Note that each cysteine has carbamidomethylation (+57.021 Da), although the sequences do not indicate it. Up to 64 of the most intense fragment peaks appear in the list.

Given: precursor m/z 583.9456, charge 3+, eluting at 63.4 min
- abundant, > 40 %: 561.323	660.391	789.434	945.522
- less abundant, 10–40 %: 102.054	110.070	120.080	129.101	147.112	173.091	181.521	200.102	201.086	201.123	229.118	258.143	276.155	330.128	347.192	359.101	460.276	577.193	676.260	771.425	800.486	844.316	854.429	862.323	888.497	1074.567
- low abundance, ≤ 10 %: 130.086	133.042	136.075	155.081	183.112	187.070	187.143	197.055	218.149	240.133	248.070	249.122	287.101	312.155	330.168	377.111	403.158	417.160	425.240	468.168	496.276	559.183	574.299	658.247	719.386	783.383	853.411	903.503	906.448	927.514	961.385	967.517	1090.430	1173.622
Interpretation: AEESCVEGVEVTLAEK
P(correct): 99%
Molecular formula: C72H120N18O30S
Matched intensity: 77%
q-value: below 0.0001
Neutral mass: 1748.815 Da
Order not shown by the fragments: A1-E2
Peaks accounted for: y7 (789.43), y5 (561.32), y6 (660.39), y9 (945.52), y3 (347.19), y1-18 (129.10), y4 (460.28), b2 (201.09), b8 (862.32), a2 (173.09), y10 (1074.57), y1 (147.11), imm. E (102.05), y7-18 (771.43), internal VT (201.12), b5 (577.19), b6 (676.26), internal VE (229.12), y2 (276.16), y2-18 (258.14), b3 (330.13), internal ESC-18 (359.10), y8 (888.50), b8-18 (844.32), b5-18 (559.18), b4 (417.16), internal SC (248.07), internal VT-18 (183.11), y1-17 (130.09), b9 (961.39), b10 (1090.43), internal ESC (377.11), imm. C(cam) (133.04), b6-18 (658.25), y9-18 (927.51), internal EG (187.07), y3-17 (330.17)

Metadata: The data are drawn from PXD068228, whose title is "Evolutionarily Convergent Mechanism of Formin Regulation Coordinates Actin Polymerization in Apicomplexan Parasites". Biological source: Toxoplasma gondii ME49. Sample conditions: strain: ME49; extract: in-gel tryptic digest. Proteins were subjected to digestion with trypsin. The measurements were made on Orbitrap Eclipse.